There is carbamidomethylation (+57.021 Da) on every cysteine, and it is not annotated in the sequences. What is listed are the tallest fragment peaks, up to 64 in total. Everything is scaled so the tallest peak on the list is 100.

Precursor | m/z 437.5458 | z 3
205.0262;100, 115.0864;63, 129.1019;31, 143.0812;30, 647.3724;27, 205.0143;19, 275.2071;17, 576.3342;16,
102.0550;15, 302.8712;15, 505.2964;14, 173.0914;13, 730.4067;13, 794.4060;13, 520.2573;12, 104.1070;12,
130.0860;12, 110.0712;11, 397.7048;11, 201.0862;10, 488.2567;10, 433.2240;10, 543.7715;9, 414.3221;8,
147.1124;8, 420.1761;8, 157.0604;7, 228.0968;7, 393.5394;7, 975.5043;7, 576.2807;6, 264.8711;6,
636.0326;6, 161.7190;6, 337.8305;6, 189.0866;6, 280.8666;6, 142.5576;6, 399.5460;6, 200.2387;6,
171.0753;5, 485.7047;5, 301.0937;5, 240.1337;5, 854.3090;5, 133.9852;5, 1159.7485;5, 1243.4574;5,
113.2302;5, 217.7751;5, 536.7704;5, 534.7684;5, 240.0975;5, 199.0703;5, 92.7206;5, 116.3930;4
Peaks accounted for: {"147.1124": "y1 +K", "275.2071": "y2 +K", "505.2964": "y4 +TE", "576.3342": "y5 +A", "647.3724": "y6 +A", "794.4060": "y7 +M[+15.9949]", "397.7048": "y7++", "433.2240": "y8++ +A", "520.2573": "y10++ +SS", "143.0812": "b2 +AA", "129.1019": "y1-H2O", "130.0860": "y1-NH3", "730.4067": "y7-CH4SO", "975.5043": "y10-CH4SO", "488.2567": "y10-CH4SO++", "115.0864": "a2", "102.0550": "imm E"}
Hits:
#1 AAESSAM[+15.9949]AATEKK: 99%
Mods: oxidation on M7
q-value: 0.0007
Protein match: NADH dehydrogenase [ubiquinone] 1 alpha subcomplex subunit 7 (Ndufa7, Q9Z1P6)
Location: 81-93
Organism: Mus musculus
Precursor neutral mass: 1309.616 Da

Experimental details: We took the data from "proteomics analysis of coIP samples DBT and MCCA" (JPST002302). Sample source (organism): Mus musculus. Conditions of this sample: genotype: wild type; treatment: anti-MCCA antibody pull-down. Cleavage enzyme: trypsin. The instrument in this experiment was Q Exactive; ions were fragmented by HCD.